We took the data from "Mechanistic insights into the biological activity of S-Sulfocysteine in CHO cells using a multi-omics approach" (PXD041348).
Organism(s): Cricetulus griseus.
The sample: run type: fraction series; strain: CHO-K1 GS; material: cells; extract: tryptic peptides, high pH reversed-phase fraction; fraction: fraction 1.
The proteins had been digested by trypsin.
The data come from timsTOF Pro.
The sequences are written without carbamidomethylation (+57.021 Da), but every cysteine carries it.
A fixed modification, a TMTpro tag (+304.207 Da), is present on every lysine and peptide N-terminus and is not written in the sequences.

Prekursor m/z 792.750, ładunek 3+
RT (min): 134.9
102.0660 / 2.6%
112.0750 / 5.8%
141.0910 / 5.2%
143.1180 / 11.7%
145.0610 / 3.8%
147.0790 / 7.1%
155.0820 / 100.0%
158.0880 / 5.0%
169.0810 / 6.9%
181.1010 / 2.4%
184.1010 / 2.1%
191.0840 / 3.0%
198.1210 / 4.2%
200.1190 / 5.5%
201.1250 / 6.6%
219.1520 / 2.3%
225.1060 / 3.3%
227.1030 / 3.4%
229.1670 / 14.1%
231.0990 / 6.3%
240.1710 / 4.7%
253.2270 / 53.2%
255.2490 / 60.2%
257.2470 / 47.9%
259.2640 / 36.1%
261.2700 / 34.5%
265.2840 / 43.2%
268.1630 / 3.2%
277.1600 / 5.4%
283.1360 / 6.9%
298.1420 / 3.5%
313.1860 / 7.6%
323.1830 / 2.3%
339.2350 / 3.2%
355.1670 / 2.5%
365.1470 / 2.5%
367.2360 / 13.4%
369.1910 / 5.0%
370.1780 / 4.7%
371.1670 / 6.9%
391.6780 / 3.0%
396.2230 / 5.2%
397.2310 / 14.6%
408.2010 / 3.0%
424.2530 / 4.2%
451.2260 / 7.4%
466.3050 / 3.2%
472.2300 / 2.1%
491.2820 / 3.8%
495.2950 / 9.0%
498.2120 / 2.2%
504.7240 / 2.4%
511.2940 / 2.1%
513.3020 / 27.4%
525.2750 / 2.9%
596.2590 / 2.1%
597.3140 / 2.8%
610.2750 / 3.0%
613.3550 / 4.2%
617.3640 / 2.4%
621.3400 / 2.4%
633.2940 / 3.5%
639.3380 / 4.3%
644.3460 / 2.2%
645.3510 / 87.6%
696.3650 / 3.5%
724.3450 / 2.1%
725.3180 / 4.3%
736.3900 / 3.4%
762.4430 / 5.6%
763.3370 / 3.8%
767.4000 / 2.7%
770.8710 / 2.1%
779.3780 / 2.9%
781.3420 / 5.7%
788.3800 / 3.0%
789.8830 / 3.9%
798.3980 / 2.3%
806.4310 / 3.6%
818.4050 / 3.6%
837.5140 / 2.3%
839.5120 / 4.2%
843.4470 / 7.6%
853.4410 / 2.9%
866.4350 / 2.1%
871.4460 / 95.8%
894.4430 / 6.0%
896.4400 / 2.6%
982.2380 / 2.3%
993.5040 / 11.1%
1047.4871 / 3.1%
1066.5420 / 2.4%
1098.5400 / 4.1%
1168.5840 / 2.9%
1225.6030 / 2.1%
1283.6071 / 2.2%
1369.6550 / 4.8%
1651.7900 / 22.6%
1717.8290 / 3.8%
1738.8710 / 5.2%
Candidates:
#1 GGPEPEPEAGGSPQGLVPGIVGA	0.90
Source protein: CD99 antigen (Cd99, A0A8C2QI94)
Termini: one end was not made by the enzyme
Interpreted peaks:
| m/z | ion |
|---|---|
| 147.0790 | y2 |
| 513.3020 | y6 |
| 645.3510 | b4 |
| 871.4460 | b6 |
| 1168.5840 | b9 |
| 1225.6030 | b10 |
| 1369.6550 | b12 |
| 1651.7900 | b15 |
| 853.4410 | b6-H2O |
| 298.1420 | internal PEA |
| 367.2360 | internal GLVP |
| 396.2230 | internal PQGL |
| 424.2530 | internal PGIVG |
| 495.2950 | internal PQGLV |